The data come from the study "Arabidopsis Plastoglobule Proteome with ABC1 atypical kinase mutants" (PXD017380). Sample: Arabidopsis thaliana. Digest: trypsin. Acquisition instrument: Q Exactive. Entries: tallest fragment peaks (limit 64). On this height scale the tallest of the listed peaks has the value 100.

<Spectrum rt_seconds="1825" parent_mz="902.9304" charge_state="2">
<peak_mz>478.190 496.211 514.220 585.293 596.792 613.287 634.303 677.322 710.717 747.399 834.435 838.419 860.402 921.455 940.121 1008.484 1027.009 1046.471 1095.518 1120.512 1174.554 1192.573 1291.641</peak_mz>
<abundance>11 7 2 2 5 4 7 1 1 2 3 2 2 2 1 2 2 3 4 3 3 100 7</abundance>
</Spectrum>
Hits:
1. EPASEVPSSSSISVDADK [confident]
Theoretical neutral mass: 1803.8374 Da
Precursor error: +4.9 ppm
Matched intensity: 86%
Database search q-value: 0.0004
Source protein: Small ribosomal subunit protein uS10c (RPS10, Q9LK61)
Protein positions: 71-88
Explained peaks: 1192.57 (y12), 634.30 (y6), 1291.64 (y13), 496.21 (b5-H2O), 596.79 (y12^2+), 1095.52 (y11), 613.29 (b6), 1174.55 (y12-H2O), 834.44 (y8), 585.29 (a6), 1008.48 (y10), 514.22 (b5), 921.46 (y9), 838.42 (y17^2+), 747.40 (y7)